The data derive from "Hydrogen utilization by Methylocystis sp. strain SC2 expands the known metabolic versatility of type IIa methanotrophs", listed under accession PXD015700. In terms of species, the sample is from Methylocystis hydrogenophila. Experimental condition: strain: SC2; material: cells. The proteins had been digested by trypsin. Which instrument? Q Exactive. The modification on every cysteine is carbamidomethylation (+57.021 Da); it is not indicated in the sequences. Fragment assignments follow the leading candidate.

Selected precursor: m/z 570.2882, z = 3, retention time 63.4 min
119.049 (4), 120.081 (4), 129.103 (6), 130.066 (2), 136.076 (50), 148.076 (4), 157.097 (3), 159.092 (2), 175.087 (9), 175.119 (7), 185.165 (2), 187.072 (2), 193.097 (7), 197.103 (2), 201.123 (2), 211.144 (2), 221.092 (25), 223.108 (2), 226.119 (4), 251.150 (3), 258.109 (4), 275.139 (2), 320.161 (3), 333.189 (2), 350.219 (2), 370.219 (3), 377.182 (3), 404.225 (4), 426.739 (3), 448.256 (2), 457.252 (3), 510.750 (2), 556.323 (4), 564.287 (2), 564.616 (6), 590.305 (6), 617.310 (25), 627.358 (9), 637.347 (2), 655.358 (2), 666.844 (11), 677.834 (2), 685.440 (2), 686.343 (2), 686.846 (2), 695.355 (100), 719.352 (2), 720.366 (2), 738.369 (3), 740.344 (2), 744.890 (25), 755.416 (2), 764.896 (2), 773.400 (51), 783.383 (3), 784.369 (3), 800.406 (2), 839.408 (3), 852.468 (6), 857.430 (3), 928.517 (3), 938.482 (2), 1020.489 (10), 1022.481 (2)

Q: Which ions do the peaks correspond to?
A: y1 at 175.12 | y3 at 333.19 | y4 at 404.23 | y5 at 590.31 | y6 at 719.35 | y9 at 1020.49 | y9++ at 510.75 | y11++ at 617.31 | y12++ at 666.84 | y13++ at 695.36 | y14++ at 744.89 | y15++ at 773.40 | b2 at 221.09 | b3 at 320.16 | b4 at 377.18 | y13-NH3++ at 686.85 | a2 at 193.10 | prec-H2O+++ at 564.29 | prec-NH3+++ at 564.62 | int(GV-CO) at 129.10 | int(GV) at 157.10 | int(GVGR) at 370.22 | immonium F at 120.08 | immonium Y at 136.08 | immonium W at 159.09

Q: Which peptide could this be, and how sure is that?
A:
1) YGVGVGRPGFEWAGTR	confident, 99%

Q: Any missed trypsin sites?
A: Zero missed sites.

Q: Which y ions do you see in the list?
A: y1, y3, y4, y5, y6, y9, y11, y12, y13, y14 and y15.

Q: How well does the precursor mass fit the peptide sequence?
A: Taking 570.2900 as the calculated m/z, the error equals -3.1 ppm.